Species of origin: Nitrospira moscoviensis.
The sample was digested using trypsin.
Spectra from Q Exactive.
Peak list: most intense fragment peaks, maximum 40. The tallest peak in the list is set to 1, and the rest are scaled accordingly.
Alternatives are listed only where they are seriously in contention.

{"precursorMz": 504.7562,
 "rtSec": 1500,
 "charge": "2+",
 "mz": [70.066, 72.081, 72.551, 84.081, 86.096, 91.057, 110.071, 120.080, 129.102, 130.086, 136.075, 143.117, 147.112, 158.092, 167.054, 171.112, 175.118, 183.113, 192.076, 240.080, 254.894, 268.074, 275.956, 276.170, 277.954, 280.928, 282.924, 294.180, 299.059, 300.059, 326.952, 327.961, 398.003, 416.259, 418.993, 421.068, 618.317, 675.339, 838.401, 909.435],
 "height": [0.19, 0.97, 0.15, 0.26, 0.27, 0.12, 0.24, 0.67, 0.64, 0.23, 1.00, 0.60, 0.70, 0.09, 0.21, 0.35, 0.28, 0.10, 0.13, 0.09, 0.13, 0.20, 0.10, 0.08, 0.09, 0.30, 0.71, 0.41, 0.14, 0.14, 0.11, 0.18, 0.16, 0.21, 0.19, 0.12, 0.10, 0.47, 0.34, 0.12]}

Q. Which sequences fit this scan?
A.
1. VAYGSDLQR (99%)

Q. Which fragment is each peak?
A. 136.075 imm Y, 72.081 imm V, 143.117 a2, 675.339 y6, 171.112 b2, 838.401 y7, 175.118 y1, 86.096 imm L/I, 416.259 y3, 909.435 y8, 618.317 y5, 158.092 y1-NH3

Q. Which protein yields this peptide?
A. histidine kinase (NITMOv2_4036, A0A0K2GHJ7), residues 355 to 363.

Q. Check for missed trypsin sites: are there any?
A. It has none.

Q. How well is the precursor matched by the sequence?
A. The computed m/z is 504.7591; the error is therefore -5.7 ppm.

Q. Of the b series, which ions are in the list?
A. b2.